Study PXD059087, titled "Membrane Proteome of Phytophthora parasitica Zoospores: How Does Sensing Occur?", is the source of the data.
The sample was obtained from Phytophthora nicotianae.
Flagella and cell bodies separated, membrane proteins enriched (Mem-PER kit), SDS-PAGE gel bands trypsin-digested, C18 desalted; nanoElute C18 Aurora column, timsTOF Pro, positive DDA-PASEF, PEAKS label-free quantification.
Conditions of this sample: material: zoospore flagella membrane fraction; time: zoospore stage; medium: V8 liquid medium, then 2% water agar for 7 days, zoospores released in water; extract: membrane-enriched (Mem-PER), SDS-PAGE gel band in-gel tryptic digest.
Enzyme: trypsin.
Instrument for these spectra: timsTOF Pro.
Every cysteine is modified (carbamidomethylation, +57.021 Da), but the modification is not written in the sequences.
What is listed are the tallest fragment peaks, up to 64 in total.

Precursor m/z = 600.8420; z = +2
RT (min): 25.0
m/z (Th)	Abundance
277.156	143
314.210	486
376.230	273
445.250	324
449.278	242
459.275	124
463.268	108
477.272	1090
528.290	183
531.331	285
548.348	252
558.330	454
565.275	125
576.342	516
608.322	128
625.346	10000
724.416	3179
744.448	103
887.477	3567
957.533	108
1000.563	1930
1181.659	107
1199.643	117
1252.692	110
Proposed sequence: SILYVPGQAPR (99%)
Formula: C55H89N15O15 | Theoretical neutral mass: 1199.6663 Da | Intensity explained: 93% | Bonds covered: 5 of 10 | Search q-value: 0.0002 | Neutral mass: 1199.669 Da | Residues whose order the peaks leave open: S1-I2, G7-R11
Annotation:
528.29,y5
625.35,y6
724.42,y7
887.48,y8
1000.56,y9
314.21,b3
477.27,b4
576.34,b5
608.32,y6-17
558.33,b5-18
449.28,a4
548.35,a5
277.16,internal LY